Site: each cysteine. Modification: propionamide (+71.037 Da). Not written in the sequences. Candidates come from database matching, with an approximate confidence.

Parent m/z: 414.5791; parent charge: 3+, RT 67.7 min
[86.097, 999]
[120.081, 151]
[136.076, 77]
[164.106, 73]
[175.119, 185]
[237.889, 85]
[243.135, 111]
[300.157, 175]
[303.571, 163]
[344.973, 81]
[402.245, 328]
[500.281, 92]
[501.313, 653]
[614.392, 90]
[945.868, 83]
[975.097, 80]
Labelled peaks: 175.119 y1 +R, 402.245 y3 +NL, 501.313 y4 +V, 614.392 y5 +L, 243.135 b2 +IE, 300.157 b3 +G, 86.097 L/I immonium
Candidate sequences:
#1 IEGLQSLVNLR | 99%
Elemental formula: C54H96N16O17
Theoretical neutral mass: 1240.7139 Da
Error: +1.2 ppm
Matched intensity: 74%
Bonds covered: 6 of 10
From protein: Protein phosphatase 1 regulatory subunit 7 (PPP1R7, Q3T0W4)
Position in protein: 245-255
Measured neutral mass: 1240.715 Da
Residues the ladder does not order: I1-E2, L4-S6, N9-L10

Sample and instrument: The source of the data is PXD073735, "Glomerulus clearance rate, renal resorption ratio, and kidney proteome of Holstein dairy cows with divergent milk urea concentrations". The sample originates from Bos taurus. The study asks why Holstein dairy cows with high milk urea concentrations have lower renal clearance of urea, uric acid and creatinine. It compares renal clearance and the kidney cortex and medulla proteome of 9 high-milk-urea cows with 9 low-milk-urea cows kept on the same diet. The sample: strain: German Holstein; material: kidney cortex and medulla; medium: total mixed ration, 15% crude protein. The protein sample was treated with trypsin for digestion. Mass spectrometer: Q Exactive HF.